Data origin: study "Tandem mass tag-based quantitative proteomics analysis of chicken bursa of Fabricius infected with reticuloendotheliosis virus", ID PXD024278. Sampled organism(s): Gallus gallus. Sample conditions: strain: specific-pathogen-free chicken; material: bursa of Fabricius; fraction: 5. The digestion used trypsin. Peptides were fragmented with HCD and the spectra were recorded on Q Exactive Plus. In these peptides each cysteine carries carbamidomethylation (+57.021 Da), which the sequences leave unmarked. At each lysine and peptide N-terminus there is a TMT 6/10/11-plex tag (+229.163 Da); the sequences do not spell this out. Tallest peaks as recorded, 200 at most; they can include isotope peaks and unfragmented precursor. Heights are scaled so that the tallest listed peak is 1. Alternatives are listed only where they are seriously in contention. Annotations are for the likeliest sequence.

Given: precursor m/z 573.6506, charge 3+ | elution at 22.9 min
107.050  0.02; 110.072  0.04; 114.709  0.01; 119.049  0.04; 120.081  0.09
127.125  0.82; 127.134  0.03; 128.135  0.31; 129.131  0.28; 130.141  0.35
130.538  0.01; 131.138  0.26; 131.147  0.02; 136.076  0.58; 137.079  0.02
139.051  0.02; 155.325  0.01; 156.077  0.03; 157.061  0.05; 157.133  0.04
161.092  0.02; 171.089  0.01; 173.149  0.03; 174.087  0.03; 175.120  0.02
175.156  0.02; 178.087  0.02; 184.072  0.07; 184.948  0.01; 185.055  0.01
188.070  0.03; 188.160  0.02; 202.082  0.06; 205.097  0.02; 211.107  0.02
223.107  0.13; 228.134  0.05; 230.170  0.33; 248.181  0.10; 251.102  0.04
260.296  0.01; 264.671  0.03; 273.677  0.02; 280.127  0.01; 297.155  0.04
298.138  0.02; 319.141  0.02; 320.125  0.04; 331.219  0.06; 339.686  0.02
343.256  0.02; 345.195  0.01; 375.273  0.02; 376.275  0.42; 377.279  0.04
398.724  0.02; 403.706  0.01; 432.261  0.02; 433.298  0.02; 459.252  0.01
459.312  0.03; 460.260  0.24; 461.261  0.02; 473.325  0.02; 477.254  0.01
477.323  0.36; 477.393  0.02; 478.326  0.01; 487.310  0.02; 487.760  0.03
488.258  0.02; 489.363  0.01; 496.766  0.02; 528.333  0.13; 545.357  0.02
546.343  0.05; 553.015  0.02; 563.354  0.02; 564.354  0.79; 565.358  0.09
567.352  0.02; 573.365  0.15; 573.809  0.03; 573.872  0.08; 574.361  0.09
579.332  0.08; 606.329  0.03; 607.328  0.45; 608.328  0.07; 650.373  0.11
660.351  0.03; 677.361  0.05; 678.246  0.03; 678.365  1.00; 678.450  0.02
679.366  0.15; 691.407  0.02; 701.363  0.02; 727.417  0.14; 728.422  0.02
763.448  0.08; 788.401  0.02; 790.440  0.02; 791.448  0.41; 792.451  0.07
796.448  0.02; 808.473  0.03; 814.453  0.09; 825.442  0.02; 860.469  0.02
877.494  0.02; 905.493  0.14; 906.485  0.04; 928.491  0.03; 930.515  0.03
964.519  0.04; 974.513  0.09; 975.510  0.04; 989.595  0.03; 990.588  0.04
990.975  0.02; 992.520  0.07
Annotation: 376.275 y1, 477.323 y2, 564.354 y3, 727.417 y4, 814.453 y5, 928.491 y6, 331.219 b1, 460.260 b2, 607.328 b3, 678.365 b4, 791.448 b5, 905.493 b6, 992.520 b7, 459.312 y2-H2O, 546.343 y3-H2O, 273.677 y3-H2O++, 398.724 y5-H2O++, 660.351 b4-H2O, 974.513 b7-H2O, 432.261 a2, 579.332 a3, 650.373 a4, 763.448 a5, 877.494 a6, 174.087 int(NS-CO), 184.072 int(NS-H2O), 202.082 int(NS), 223.107 int(SY-CO), 228.134 int(LN), 251.102 int(SY), 120.081 F immonium, 136.076 Y immonium, 230.170 cleaved tag, 127.125 reporter ion, 127.134 reporter ion, 128.135 reporter ion, 129.131 reporter ion, 130.141 reporter ion, 131.138 reporter ion, 131.147 reporter ion, 137.079 Y immonium 13C, 377.279 y1 13C, 461.261 b2 13C, 478.326 y2 13C, 565.358 y3 13C, 608.328 b3 13C, 679.366 b4 13C, 728.422 y4 13C, 792.451 b5 13C, 975.510 b7-H2O 13C
Candidates:
1) TEFALNSYSTK | 0.99
Monoisotopic mass: 1717.9292 Da; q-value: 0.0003; From protein: Collagen alpha-3(VI) chain (COL6A3, P15989); Location: 291-301; Residues the ladder does not order: none